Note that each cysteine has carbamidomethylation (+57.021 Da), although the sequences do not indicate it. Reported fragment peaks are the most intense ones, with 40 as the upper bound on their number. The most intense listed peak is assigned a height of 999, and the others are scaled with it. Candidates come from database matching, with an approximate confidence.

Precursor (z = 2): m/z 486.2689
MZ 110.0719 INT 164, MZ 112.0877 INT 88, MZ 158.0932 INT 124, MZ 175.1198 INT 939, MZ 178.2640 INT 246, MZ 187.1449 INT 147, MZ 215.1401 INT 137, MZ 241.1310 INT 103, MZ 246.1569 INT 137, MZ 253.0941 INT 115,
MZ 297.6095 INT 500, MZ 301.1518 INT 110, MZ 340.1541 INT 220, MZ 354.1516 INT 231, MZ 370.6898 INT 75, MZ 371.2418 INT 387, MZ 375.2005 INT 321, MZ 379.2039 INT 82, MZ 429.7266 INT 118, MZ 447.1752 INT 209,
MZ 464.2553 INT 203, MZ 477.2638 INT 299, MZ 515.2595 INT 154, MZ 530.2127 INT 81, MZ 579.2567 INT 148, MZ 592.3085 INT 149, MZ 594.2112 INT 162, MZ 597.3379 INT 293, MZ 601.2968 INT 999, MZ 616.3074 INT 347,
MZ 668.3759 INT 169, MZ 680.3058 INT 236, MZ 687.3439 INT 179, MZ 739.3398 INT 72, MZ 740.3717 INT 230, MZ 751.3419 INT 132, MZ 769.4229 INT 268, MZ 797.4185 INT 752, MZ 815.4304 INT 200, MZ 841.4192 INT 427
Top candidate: ITRPEAER
Assignment confidence: near certain, 99%
Modifications: none
Formula: C40H70N14O14
Intensity explained: 60%
Backbone bonds with an ion: 6 of 7
Protein match: Probable oxidoreductase protein (RHE_CH03435, Q2K4P4)
Residues: 30-37
Neutral mass: 970.523 Da
Assignments:
mz,ion
112.0877,imm(R-NH3)
158.0932,y(1)-NH3+
175.1198,y(1)+
187.1449,a(2)+
215.1401,b(2)+
301.1518,y(5)++
370.6898,y(6)-NH3++
371.2418,b(3)+
375.2005,y(3)+
379.2039,y(6)++
429.7266,y(7)++
477.2638,precursor-H2O++
597.3379,b(5)+
601.2968,y(5)+
668.3759,b(6)+
740.3717,y(6)-NH3+
769.4229,a(7)+
797.4185,b(7)+
841.4192,y(7)-NH3+
Likely also present: DHGHM[Oxidation]LATGM[Oxidation]EAR (3+), giving y(2)+ 246.1569, b(2)+ 253.0941, b(4)+ 447.1752, y(5)+ 579.2567, b(5)+ 594.2112, y(6)+ 680.3058, y(7)+ 751.3419

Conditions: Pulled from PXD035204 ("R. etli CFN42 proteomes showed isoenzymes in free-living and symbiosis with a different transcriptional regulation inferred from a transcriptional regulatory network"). The biological material was derived from Rhizobium etli CFN 42. Conditions of this sample: strain: CFN42; material: bacteroids from root nodules; setting: symbiosis with Phaseolus vulgaris; time: 18 days post-inoculation. Enzyme: trypsin. The peptide ions were fragmented by HCD; the mass spectrometer was LTQ.